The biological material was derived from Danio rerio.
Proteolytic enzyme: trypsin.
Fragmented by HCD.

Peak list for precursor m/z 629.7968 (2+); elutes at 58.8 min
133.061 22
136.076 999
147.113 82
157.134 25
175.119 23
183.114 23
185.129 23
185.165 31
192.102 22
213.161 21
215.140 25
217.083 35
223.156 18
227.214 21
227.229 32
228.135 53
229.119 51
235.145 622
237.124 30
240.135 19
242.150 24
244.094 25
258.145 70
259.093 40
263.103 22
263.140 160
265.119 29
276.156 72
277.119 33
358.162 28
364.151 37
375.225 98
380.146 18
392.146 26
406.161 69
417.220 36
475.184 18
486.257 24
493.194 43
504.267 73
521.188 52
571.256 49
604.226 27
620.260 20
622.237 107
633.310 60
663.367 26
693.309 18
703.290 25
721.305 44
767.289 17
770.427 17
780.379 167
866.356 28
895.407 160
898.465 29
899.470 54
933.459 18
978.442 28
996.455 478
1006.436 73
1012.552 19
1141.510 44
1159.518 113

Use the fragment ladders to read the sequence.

Precursor record: m/z 629.7968 | charge 2+ | neutral mass 1257.579 Da.

Here is the y series, read from the C-terminus and starting from water plus a proton (19.018):
y1 147.113: +128.095 = K
y2 276.156: +129.043 = E
y3 375.225: +99.069 = V
y4 504.267: +129.042 = E
y5 633.310: +129.043 = E
y6 780.379: +147.069 = F
y7 895.407: +115.028 = D
y8 996.455: +101.048 = T
y9 1159.518: +163.063 = Y
From the final y ion to the whole peptide (MH+): 99.07 = V

The peptide matched here is VYTDFEEVEK; its mass is calculated as 1257.576 Da.

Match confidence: near certain
Assignments: y1+ (147.113), y2+ (276.156), y3+ (375.225), y4+ (504.267), y5+ (633.310), y6+ (780.379), y7+ (895.407), y8+ (996.455), y9+ (1159.518), b2+ (263.140), y2-H2O+ (258.145), y4-H2O+ (486.257), y8-H2O+ (978.442), y9-H2O+ (1141.510), y9-H2O++ (571.256), b7-H2O+ (866.356), a2+ (235.145), internal-TD (217.083), internal-EV (229.119), internal-YT-CO (237.124), internal-EE (259.093), internal-DF (263.103), internal-YT (265.119), internal-FE (277.119), internal-EEV (358.162), internal-TDF (364.151), internal-YTD (380.146), internal-DFE (392.146), internal-FEE (406.161), internal-TDFE (493.194), internal-DFEE (521.188), imm. Y (136.076)